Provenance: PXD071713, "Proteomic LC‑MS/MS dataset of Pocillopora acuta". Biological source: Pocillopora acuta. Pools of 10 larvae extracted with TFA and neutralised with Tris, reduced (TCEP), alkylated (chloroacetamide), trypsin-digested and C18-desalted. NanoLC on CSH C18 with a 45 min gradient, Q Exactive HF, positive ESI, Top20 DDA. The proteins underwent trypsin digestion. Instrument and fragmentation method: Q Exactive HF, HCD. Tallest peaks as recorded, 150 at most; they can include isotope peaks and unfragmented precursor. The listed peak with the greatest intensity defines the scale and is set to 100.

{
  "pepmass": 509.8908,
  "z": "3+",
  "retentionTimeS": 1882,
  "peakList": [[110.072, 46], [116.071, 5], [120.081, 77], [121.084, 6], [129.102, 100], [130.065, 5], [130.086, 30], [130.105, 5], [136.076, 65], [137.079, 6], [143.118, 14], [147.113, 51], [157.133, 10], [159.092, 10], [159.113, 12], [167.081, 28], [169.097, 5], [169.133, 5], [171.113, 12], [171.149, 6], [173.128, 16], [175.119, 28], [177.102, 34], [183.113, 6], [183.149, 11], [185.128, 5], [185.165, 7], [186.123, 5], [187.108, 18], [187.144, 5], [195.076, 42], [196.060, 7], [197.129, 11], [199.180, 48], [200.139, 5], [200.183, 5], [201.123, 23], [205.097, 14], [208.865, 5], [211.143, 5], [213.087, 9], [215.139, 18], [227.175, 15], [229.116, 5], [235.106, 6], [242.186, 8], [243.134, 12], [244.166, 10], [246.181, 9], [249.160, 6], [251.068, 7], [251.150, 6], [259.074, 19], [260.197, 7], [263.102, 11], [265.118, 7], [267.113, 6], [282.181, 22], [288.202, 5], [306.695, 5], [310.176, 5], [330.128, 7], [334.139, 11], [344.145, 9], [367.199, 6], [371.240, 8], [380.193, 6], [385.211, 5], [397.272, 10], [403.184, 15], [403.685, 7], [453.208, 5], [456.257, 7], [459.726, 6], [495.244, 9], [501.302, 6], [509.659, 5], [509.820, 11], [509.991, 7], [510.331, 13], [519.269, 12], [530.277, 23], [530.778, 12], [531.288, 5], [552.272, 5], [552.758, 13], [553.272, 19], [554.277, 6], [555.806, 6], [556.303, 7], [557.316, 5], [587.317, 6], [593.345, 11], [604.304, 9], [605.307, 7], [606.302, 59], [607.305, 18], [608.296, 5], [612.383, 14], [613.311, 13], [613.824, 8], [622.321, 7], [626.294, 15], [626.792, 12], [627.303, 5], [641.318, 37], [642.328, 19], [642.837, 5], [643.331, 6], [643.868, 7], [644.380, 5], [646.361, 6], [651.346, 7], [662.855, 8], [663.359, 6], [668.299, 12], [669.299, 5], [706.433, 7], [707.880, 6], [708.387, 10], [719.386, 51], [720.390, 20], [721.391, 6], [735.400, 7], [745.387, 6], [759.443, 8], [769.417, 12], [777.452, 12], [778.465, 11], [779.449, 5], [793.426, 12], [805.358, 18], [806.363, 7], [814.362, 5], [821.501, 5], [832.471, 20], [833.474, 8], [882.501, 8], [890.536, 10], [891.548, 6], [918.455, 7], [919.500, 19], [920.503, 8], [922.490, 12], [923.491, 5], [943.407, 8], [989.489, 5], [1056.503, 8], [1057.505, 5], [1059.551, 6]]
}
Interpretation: EM(+15.99)FDALHDWGYK, 0.99
Modified residues: oxidation on M2
Monoisotopic mass: 1526.6500 Da
Mass error: +0.4 ppm
Bonds covered: 10 of 11
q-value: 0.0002
Precursor neutral mass: 1526.651 Da
Residues whose order the peaks leave open: E1-M2
Explained peaks: [(110.072, "Imm-H"), (120.081, "Imm-F"), (121.084, "Imm-F iso1"), (129.102, "y1-H2O"), (130.086, "y1-NH3"), (130.105, "y1-H2O iso1"), (136.076, "Imm-Y"), (137.079, "Imm-Y iso1"), (147.113, "y1"), (159.092, "Imm-W"), (213.087, "b2-CH4SO"), (259.074, "b2-H2O"), (310.176, "y2"), (334.139, "internal FDA"), (367.199, "y3"), (403.184, "y6^2"), (403.685, "y6^2 iso1"), (459.726, "y7^2"), (495.244, "y8^2"), (552.758, "y9^2"), (553.272, "y4"), (554.277, "y4 iso1"), (626.294, "y10^2"), (626.792, "y10^2 iso1"), (668.299, "y5"), (669.299, "y5 iso1"), (805.358, "y6"), (806.363, "y6 iso1"), (918.455, "y7"), (989.489, "y8")]